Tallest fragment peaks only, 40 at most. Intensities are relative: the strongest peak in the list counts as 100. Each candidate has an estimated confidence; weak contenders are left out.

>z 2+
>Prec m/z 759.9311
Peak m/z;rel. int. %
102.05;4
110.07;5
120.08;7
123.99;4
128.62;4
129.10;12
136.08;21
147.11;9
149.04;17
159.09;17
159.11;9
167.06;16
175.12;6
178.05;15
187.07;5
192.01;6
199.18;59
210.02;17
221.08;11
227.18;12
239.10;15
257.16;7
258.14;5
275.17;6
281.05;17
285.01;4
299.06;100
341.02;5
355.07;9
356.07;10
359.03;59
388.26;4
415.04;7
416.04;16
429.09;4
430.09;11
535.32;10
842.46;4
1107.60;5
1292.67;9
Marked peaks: 147.11: y1 +K, 275.17: y2 +Q, 388.26: y3 +I, 535.32: y4 +F, 1292.67: y12, 227.18: b2 +II, 129.10: y1-H2O, 257.16: y2-H2O, 258.14: y2-NH3, 199.18: a2, 102.05: immonium E, 120.08: immonium F
Hits: {"IIGETSLNGVFIQK": "90%"}
Molecular formula: C69H115N17O21; Theoretical neutral mass: 1517.8453 Da; Cleavages seen: 5 of 13; Stretches of unproven order: G3-V10

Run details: Cleaved with trypsin. These spectra were measured on Orbitrap Fusion. Fragments with a clear isotope pattern were recalculated as singly charged ions.